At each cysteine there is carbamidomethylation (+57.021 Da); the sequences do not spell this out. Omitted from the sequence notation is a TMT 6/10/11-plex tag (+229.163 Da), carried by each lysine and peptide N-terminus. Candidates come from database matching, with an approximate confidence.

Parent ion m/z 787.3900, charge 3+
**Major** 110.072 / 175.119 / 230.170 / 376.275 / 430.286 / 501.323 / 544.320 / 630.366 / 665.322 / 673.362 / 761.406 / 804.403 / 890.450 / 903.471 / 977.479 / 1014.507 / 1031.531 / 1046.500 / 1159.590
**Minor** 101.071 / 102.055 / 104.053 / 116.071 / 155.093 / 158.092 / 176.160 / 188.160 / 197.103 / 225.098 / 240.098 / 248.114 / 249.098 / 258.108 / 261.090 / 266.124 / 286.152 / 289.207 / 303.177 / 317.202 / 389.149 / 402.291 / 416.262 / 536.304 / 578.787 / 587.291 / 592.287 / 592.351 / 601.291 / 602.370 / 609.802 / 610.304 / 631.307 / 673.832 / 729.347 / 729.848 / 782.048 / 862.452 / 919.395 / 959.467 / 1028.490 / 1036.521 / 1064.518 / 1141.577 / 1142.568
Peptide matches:
  SLAEMESSHQQVMEQLQR, probability 0.99
Modifications: only the fixed ones
Matched intensity: 86%
Backbone bonds with an ion: 17 of 17
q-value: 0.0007
From protein: TRIO and F-actin-binding protein (Triobp, Q99KW3)
Residues: 1764-1781
Observed mass: 2359.148 Da
Order taken from the database: none
Identified fragments: 101.071 Imm-Q, 102.055 Imm-E, 104.053 Imm-M, 110.072 Imm-H, 158.092 y1-NH3, 175.119 y1, 197.103 int SH-CO, 225.098 int SH, 230.170 cleaved tag, 240.098 int EQ-H2O, 258.108 int EQ, 261.090 int EM, 266.124 int HQ, 286.152 y2-NH3, 289.207 a1, 303.177 y2, 317.202 b1, 389.149 int MEQ, 402.291 a2, 416.262 y3, 430.286 b2, 501.323 b3, 544.320 y4, 592.287 b9-H2O^2, 601.291 b9^2, 602.370 a4, 630.366 b4, 665.322 b10^2, 673.362 y5, 729.347 b11^2, 729.848 b11^2 iso1, 761.406 b5, 804.403 y6, 862.452 a6, 890.450 b6, 903.471 y7, 959.467 b7-H2O, 977.479 b7, 1014.507 y8-NH3, 1031.531 y8, 1036.521 a8, 1046.500 b8-H2O, 1064.518 b8, 1141.577 y9-H2O, 1142.568 y9-NH3, 1159.590 y9

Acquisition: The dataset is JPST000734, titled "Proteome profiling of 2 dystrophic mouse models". The sample under study is from Mus musculus. Sample conditions: strain: C57BL/6 background; material: tibialis anterior muscle; health: mixed: healthy and Duchenne muscular dystrophy models; multiplexed genotypes: wild type, mdx, mdx52 (3 mice each); fraction: IEF fraction 63. Protein cleavage by trypsin. Fragmentation was carried out by HCD, with Q Exactive as the instrument.